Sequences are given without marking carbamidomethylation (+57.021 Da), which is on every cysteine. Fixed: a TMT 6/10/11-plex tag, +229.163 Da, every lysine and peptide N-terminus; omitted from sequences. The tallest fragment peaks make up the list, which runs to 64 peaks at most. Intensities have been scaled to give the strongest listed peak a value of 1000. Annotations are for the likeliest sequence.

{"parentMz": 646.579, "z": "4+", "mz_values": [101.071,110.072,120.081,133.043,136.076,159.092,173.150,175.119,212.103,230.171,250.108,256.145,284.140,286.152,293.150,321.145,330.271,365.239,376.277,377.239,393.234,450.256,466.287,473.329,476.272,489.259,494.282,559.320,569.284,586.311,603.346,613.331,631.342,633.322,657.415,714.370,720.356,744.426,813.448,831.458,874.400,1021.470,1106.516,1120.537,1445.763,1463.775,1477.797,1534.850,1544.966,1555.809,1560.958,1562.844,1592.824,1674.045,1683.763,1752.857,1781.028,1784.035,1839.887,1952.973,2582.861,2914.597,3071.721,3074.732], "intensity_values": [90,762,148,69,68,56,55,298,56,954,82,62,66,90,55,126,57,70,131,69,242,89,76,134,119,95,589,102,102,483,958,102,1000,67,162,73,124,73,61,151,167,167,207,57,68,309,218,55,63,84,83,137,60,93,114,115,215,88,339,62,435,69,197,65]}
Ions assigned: {"y1": 175.12, "y3": 489.26, "y4": 586.31, "y5": 714.37, "y6": 874.40, "y7": 1021.47, "y8": 1120.54, "y9": 1477.80, "y10": 1592.82, "y11": 1752.86, "y12": 1839.89, "y13": 1952.97, "b1": 393.23, "b2": 494.28, "b3": 631.34, "b4": 744.43, "b5": 831.46, "b7": 1106.52, "b8": 1463.78, "b9": 1562.84, "y2-NH3": 286.15, "y4-NH3": 569.28, "b2-H2O": 476.27, "b3-H2O": 613.33, "b5-H2O": 813.45, "b8-H2O": 1445.76, "a1": 365.24, "a2": 466.29, "a3": 603.35, "a9": 1534.85, "int(PW-CO)": 256.15, "int(PW)": 284.14, "int(CDK)": 633.32, "int(SCDK)": 720.36, "immonium Q": 101.07, "immonium H": 110.07, "immonium F": 120.08, "immonium C(cam)": 133.04, "immonium Y": 136.08, "immonium W": 159.09, "tag ion": 230.17}
Shortlist: {"YTHLSCDKVFCQPWQR": 0.99}
Modified residues: only the fixed ones
Molecular formula: C110[13C]8H177N29[15N]2O30S2
Bonds covered: 14 of 15
Protein: Complement factor I (CFI, P05156)
Organism: Homo sapiens

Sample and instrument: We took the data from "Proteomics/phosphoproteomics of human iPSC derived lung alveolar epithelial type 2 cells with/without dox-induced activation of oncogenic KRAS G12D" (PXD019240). This sample is of Homo sapiens origin. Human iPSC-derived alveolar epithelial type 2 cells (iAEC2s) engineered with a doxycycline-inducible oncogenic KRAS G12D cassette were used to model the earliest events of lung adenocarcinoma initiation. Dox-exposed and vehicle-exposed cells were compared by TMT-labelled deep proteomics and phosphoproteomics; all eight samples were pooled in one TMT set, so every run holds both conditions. Recorded for this sample: strain: iPSC line with NKX2-1 GFP and SFTPC tdTomato reporters; material: iPSC-derived alveolar epithelial type 2 cells; genotype: doxycycline-inducible KRAS G12D in AAVS1; extract: whole proteome; tmt mix: doxycycline vs vehicle. Peptides were generated by digestion with trypsin. Measured on Q Exactive HF-X. The software merged each recognised isotope cluster into one peak at charge 1.